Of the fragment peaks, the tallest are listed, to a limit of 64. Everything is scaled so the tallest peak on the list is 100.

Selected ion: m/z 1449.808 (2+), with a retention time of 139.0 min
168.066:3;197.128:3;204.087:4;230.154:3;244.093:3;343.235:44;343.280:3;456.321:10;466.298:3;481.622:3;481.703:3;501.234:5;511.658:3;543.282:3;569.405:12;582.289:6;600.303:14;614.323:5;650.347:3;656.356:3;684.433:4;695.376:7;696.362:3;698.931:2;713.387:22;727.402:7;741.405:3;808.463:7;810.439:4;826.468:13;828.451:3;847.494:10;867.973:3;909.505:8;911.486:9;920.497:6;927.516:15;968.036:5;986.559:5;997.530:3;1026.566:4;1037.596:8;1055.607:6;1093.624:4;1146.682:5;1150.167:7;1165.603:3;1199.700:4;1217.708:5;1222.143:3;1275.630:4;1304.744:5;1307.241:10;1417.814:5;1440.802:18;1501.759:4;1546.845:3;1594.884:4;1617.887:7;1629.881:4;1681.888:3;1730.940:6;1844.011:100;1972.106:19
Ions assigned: 343.235 is y3 +PVK | 456.321 is y4 +L | 569.405 is y5 +L | 684.433 is y6 +D | 847.494 is y7 +Y | 1146.682 is y10 +SLV | 1217.708 is y11 +A | 1304.744 is y12 +S | 1417.814 is y13 +L | 1617.887 is y15 +AE | 1844.011 is y17 +PE | 1972.106 is y18 +K | 986.559 is y18++ | 1093.624 is y20++ +LT | 1150.167 is y21++ +L | 1199.700 is y22++ +V | 1307.241 is y24++ +QS | 501.234 is b5 | 600.303 is b6 +V | 713.387 is b7 +L | 826.468 is b8 +L | 927.516 is b9 +T | 1055.607 is b10 +K | 741.405 is b14++ | 1594.884 is b15 +L | 1681.888 is b16 +S | 920.497 is b18++ +AS | 1026.566 is b20++ +LV | 1165.603 is b22++ +YD | 1222.143 is b23++ +L | 582.289 is b6-H2O | 695.376 is b7-H2O | 696.362 is b7-NH3 | 808.463 is b8-H2O | 909.505 is b9-H2O | 1037.596 is b10-H2O | 867.973 is b17-H2O++ | 911.486 is b18-H2O++ | 968.036 is b19-H2O++ | 1440.802 is prec-H2O++ | 197.128 is int PV | 230.154 is int TK | 244.093 is int DQ
Leading candidate: AVDQSVLLTKPEAELSASLVYDLLPVK (confident, 99%)
Mods: none | Elemental formula: C132H220N30O42 | Calculated mass: 2897.6001 Da | Intensity explained: 85% | Bond coverage: 18 of 26 | Protein match: Alpha-2-macroglobulin-P (A2m, Q6GQT1) | Species: Mus musculus | Measured neutral mass: 2897.601 Da

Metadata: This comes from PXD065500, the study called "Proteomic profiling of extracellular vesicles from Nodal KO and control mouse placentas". Sample organism: Mus musculus. Sample details: material: placental extracellular vesicles; time: embryonic day 10.5; extract: size exclusion chromatography EVs, gel band. The protein sample was treated with trypsin for digestion. The peptides were measured on Orbitrap Fusion.